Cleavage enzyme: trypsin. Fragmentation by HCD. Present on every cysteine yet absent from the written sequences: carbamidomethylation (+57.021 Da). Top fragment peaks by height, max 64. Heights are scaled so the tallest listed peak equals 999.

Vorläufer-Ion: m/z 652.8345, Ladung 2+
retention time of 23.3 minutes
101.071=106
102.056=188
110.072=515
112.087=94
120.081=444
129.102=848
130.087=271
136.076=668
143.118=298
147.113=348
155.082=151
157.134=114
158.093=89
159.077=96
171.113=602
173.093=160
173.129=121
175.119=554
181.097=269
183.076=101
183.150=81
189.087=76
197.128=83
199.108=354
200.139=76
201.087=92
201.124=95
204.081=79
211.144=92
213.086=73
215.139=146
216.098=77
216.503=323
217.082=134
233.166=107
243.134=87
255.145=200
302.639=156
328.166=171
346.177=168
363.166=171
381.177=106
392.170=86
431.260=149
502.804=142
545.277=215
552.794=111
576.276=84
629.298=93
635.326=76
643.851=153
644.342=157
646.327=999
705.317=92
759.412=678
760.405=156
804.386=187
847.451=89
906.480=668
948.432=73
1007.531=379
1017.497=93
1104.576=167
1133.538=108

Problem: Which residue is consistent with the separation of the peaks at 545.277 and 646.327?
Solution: Measured gap 101.050 versus residue mass 101.048: a match to threonine (T).

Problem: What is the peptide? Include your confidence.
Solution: EAPTFITNQQR
Confidence in the match: near certain

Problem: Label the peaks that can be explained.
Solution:
646.33 → y5
759.41 → y6
906.48 → y7
175.12 → y1
120.08 → Imm-F
1007.53 → y8
545.28 → y4
102.06 → a1
328.17 → internal PTF-18
346.18 → internal PTF
1104.58 → y9
173.09 → a2
552.79 → y9^2+
381.18 → b4-18
101.07 → Imm-Q
183.08 → b2-18
112.09 → Imm-R-17
629.30 → y5-17
201.09 → b2
158.09 → y1-17

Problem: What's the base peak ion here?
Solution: What appears at m/z 646.327 is y5, namely the last 5 residues (TNQQR), charge 1+.